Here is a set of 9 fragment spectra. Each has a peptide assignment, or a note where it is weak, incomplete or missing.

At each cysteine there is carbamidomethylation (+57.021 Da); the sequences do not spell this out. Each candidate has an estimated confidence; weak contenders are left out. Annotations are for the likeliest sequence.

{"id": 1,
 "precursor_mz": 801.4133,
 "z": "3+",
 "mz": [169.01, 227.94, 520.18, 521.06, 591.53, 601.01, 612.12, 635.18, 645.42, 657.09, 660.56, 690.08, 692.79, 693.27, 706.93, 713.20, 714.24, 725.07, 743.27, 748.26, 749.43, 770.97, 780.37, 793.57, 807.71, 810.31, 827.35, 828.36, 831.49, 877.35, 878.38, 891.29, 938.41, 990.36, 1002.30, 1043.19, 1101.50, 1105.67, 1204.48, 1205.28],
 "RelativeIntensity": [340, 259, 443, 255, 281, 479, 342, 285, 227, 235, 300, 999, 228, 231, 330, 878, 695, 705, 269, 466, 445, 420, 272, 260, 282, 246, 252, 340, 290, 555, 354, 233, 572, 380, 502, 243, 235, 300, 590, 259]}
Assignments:
y5	520.18
y6	635.18
y7	748.26
y8	877.35
y9	990.36
y11	1204.48
y15^2	793.57
b12^2	657.09
b13^2	706.93
b15^2	828.36
y18^2 or b9	1002.30
y8 M+1	878.38
y11 M+1	1205.28
First choice: LGLDRDM(+15.99)GKPVDVLEIDSNATK, 0.90
Modifications: oxidation on M7 | Precursor mass error: +0.9 ppm | Backbone bonds with an ion: 8 of 21 | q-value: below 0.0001

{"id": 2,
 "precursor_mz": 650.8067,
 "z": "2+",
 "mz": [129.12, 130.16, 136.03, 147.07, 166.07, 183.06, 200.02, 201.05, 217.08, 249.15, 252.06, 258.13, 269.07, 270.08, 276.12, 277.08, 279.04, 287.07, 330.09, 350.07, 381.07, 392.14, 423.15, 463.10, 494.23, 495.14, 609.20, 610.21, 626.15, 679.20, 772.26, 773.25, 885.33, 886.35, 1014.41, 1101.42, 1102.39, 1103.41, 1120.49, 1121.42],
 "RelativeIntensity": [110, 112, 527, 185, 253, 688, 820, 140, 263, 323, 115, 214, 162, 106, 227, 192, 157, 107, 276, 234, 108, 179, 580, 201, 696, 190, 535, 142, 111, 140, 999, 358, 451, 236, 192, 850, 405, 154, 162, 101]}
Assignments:
y1	147.07
y2	276.12
y3	423.15
y4	494.23
y5	609.20
y6	772.26
y7	885.33
y8	1014.41
y9	1101.42
b2	200.02
b3	287.07
y1-H2O	129.12
y2-H2O	258.13
b2-NH3	183.06
b3-H2O	269.07
Imm-Y	136.03
y4 M+1	495.14
y5 M+1	610.21
y6 M+1	773.25
y7 M+1	886.35
y9 M+1	1102.39
First choice: AQSEIYDAFEK, 0.99
Modifications: none | Precursor mass error: +0.4 ppm | Backbone bonds with an ion: 9 of 10 | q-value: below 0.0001

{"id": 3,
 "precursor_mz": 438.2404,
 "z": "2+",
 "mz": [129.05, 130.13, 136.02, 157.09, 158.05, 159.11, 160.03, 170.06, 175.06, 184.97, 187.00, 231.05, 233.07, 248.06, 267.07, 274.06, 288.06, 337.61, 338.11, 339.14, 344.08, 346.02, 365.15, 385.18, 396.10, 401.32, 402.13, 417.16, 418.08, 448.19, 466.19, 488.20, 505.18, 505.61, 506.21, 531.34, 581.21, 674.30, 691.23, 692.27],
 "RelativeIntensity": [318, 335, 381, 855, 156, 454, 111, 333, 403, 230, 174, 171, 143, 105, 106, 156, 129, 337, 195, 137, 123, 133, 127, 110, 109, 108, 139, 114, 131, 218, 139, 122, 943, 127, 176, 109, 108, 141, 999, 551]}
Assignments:
y1	175.06
y2	274.06
y4	448.19
y5	505.18
y6	691.23
b2	184.97
y3-NH3	344.08
y5-NH3	488.20
a2	157.09
Imm-W	159.11
y6 M+1	692.27
First choice: AIWGSSVR, 0.99
Modifications: none | Precursor mass error: +0.2 ppm | Backbone bonds with an ion: 5 of 7 | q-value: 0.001

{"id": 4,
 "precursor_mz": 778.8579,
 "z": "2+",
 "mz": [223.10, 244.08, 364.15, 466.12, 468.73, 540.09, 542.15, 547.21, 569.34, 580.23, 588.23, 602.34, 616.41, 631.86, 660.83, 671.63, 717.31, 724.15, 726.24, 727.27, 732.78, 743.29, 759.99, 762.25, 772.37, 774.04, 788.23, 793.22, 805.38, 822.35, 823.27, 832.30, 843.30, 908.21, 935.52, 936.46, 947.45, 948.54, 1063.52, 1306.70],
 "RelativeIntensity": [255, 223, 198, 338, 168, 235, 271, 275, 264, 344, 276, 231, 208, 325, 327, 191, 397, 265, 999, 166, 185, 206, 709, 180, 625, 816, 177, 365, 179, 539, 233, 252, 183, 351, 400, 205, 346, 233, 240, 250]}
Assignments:
y3	466.12
y4	580.23
y6	822.35
y7	935.52
y7^2	468.73
y8	1063.52
y10	1306.70
y6-NH3	805.38
b6-H2O	717.31
b7-NH3	832.30
a2	223.10
y6 M+1	823.27
y7 M+1	936.46
First choice: SYDQQLNQNYQR, 0.99
Modifications: none | Precursor mass error: -0.2 ppm | Backbone bonds with an ion: 6 of 11 | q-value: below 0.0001

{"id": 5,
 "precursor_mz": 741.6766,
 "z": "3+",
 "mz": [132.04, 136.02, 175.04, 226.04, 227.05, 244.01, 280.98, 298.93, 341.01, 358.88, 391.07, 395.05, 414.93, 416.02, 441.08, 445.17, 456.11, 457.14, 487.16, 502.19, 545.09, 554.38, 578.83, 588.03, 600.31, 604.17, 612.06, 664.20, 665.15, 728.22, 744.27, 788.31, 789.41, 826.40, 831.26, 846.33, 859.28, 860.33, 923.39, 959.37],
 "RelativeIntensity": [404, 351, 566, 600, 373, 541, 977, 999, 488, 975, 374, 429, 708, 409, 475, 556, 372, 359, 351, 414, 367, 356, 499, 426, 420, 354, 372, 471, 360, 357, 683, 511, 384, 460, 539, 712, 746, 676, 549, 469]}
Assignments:
y1	175.04
y5	664.20
y8	923.39
First choice: NQPGWDFLNEVATSLNM(+15.99)DR, 0.60

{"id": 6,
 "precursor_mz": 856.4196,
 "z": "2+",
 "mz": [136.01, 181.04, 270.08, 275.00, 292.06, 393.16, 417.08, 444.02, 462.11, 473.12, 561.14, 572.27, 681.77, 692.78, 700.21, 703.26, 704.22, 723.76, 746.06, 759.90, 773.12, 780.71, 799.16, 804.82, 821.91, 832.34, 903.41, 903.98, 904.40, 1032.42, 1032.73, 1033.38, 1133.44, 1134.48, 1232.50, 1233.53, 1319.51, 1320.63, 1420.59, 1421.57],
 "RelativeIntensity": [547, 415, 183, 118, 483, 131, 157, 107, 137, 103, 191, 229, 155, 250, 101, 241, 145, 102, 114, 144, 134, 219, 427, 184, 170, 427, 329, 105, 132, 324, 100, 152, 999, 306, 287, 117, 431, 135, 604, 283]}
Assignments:
y4	473.12
y5	572.27
y6	703.26
y7	832.34
y7^2	417.08
y8	903.41
y9	1032.42
y10	1133.44
y11	1232.50
y12	1319.51
y13	1420.59
b2	292.06
b3	393.16
b2-NH3	275.00
b4-H2O	462.11
b5-H2O	561.14
y6 M+1	704.22
y10 M+1	1134.48
y11 M+1	1233.53
y12 M+1	1320.63
First choice: YQTSVTEAEMVQAVR, 0.99
Modifications: none | Precursor mass error: -0.0 ppm | Backbone bonds with an ion: 10 of 14 | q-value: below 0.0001

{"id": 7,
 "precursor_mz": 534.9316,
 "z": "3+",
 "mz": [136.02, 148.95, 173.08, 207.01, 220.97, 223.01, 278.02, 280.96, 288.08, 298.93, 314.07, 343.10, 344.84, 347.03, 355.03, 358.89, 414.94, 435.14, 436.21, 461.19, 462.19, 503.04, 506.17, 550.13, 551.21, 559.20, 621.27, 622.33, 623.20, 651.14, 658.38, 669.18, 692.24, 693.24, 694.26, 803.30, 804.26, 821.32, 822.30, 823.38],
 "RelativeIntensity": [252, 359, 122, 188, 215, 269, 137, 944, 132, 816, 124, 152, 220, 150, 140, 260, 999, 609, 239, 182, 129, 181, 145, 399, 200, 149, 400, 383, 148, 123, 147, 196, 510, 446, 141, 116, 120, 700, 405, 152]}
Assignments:
y2	288.08
y3	435.14
y4	550.13
y5	621.27
y6	692.24
y7	821.32
b2	220.97
b3	278.02
b5	506.17
b6	669.18
b12^2	658.38
y7-H2O	803.30
y7-NH3	804.26
b6-H2O	651.14
y3 M+1	436.21
y7 M+1	822.30
First choice: YGGVEYIEAADFLR, 0.99
Modifications: none | Precursor mass error: +0.2 ppm | Backbone bonds with an ion: 10 of 13 | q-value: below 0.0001

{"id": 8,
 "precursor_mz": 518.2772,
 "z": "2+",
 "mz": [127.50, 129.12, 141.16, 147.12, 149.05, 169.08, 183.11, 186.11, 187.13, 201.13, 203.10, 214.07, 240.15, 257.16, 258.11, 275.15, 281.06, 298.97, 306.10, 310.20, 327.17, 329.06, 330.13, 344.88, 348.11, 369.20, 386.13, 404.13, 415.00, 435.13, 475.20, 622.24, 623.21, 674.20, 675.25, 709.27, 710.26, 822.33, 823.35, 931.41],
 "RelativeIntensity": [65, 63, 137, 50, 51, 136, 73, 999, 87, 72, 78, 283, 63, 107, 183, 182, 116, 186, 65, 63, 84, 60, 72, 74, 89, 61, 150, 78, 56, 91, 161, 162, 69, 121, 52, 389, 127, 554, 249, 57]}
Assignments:
y1	147.12
y2	275.15
y3	404.13
y4	475.20
y5	622.24
y6	709.27
y7	822.33
b2	214.07
b3	327.17
y1-H2O	129.12
y2-H2O	257.16
y2-NH3	258.11
y3-H2O	386.13
b3-NH3	310.20
a2	186.11
y5 M+1	623.21
y6 M+1	710.26
y7 M+1	823.35
First choice: NVLSFAEQK, 0.99
Modifications: none | Precursor mass error: +0.2 ppm | Backbone bonds with an ion: 7 of 8 | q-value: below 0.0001

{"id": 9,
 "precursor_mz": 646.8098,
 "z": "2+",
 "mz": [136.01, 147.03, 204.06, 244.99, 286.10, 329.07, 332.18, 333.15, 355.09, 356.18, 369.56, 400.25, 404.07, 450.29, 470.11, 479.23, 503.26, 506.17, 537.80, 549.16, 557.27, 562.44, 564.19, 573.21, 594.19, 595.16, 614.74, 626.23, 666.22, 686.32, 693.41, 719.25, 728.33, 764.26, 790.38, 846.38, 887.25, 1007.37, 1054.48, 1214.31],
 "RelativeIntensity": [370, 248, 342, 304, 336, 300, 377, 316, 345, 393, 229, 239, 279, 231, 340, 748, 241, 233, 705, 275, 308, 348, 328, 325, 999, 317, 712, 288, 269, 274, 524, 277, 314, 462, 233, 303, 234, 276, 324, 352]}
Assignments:
y1	147.03
y2	204.06
y3	332.18
y4	479.23
y5	594.19
y6	693.41
y7	764.26
y9	1007.37
b3	286.10
y5 M+1	595.16
First choice: VGEDQAVDFQGK, 0.99
Modifications: none | Precursor mass error: +0.5 ppm | Backbone bonds with an ion: 8 of 11 | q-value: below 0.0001

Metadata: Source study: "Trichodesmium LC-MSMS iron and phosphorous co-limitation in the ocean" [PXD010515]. Sample species: Trichodesmium erythraeum IMS101. The sample: strain: IMS101. Proteolytic enzyme: trypsin. The measurements were made on Orbitrap Fusion. Fragment masses are of low resolution, good to about 0.5 m/z.